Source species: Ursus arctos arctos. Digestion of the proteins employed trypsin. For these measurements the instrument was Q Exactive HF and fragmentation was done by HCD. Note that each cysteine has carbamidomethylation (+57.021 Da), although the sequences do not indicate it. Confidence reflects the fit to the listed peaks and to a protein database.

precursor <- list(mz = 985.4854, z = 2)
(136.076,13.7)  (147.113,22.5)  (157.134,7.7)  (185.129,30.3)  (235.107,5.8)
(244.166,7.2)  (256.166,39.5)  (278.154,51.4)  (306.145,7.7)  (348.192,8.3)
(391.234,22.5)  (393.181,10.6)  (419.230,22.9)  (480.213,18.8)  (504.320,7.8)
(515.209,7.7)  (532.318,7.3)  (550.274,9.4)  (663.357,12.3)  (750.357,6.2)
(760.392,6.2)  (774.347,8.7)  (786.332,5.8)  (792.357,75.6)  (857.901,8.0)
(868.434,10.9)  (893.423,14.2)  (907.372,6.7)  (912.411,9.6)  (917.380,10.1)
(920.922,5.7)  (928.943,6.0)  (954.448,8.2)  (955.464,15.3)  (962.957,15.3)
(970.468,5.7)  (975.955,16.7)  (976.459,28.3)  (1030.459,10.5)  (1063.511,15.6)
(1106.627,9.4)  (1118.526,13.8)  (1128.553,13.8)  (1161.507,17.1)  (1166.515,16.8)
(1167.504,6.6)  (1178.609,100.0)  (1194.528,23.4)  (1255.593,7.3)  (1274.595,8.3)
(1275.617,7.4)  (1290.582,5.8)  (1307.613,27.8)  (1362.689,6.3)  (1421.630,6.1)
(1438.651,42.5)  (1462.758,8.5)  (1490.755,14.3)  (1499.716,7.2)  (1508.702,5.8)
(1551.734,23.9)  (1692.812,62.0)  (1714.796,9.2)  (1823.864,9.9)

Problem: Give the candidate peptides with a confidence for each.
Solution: LAAYLMLMRDPSQSDMK
Match confidence: 99%

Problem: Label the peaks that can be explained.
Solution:
m/z 147.113: y1
m/z 278.154: y2
m/z 393.181: y3
m/z 480.213: y4
m/z 792.357: y7
m/z 1194.528: y10
m/z 1307.613: y11
m/z 1438.651: y12
m/z 1551.734: y13
m/z 1714.796: y14
m/z 857.901: y14++
m/z 893.423: y15++
m/z 928.943: y16++
m/z 185.129: b2
m/z 256.166: b3
m/z 419.230: b4
m/z 532.318: b5
m/z 663.357: b6
m/z 1178.609: b10
m/z 1362.689: b12
m/z 1490.755: b13
m/z 1692.812: b15
m/z 1823.864: b16
m/z 774.347: y7-H2O
m/z 1290.582: y11-NH3
m/z 1421.630: y12-NH3
m/z 157.134: a2
m/z 391.234: a4
m/z 504.320: a5
m/z 1462.758: a13
m/z 235.107: internal-AY
m/z 306.145: internal-AAY
m/z 348.192: internal-AYL
m/z 515.209: internal-PSQSD
m/z 136.076: imm. Y
Probable co-eluting peptide: EPQDPFHYSPFSSFQR/2 at m/z 984.95, with y7 868.434, y8 955.464, y9 1118.526, y10 1255.593, y12 1499.716